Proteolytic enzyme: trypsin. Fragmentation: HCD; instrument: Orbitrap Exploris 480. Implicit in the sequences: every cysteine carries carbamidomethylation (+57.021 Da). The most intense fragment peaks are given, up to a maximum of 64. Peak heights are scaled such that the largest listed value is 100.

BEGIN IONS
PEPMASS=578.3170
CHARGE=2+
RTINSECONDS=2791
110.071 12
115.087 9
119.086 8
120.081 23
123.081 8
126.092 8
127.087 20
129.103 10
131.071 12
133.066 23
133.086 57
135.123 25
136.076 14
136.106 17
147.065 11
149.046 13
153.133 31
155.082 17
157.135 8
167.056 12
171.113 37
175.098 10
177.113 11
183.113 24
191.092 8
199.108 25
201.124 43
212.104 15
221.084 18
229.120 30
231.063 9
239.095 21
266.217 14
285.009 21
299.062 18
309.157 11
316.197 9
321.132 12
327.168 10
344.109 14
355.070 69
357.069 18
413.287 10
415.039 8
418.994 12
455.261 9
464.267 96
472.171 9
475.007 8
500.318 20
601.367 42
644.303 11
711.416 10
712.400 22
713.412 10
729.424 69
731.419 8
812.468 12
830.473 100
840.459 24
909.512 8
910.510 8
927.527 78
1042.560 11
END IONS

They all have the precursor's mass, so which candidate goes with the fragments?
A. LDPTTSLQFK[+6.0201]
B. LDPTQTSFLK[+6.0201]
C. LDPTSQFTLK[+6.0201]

Candidate B. b and y ions matched: 7 for A, 11 for B and 8 for C.

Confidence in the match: 90%
What each peak is: 120.081 is Imm-F | 135.123 is y1-H2O | 136.106 is y1-NH3 | 153.133 is y1 | 171.113 is PT-CO internal | 199.108 is PT internal | 201.124 is a2 | 229.120 is b2 | 266.217 is y2 | 309.157 is PTQ-H2O internal | 327.168 is PTQ internal | 413.287 is y3 | 455.261 is y8-H2O 2+ | 464.267 is y8 2+ | 500.318 is y4 | 601.367 is y5 | 711.416 is y6-H2O | 712.400 is y6-NH3 | 729.424 is y6 | 812.468 is y7-H2O | 830.473 is y7 | 909.512 is y8-H2O | 910.510 is y8-NH3 | 927.527 is y8 | 1042.560 is y9